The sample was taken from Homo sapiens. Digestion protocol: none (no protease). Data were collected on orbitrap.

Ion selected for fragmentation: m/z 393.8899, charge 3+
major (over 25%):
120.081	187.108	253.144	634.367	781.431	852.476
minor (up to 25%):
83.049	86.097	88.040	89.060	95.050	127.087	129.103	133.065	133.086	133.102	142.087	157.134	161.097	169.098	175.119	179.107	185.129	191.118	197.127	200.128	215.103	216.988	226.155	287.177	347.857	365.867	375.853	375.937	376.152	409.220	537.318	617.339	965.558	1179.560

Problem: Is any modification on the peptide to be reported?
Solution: No, none.

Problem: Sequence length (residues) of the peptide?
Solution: It has 10 residues.

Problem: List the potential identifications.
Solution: DVIAFPKSFR
Posterior probability: 99%

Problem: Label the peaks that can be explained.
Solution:
y1 175.119
y3 409.220
y4 537.318
y5 634.367
y6 781.431
y7 852.476
y8 965.558
b2 215.103
y5-NH3 617.339
a1 88.040
a2 187.108
int IA-CO 157.134
int IA 185.129
int PK 226.155
Imm-L/I 86.097
Imm-F 120.081

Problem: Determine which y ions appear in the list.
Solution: y1, y3, y4, y5, y6, y7 and y8.

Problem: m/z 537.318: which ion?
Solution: The peak at m/z 537.318 is y4: the last 4 residues (KSFR), charge 1+.

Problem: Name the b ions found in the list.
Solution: b2.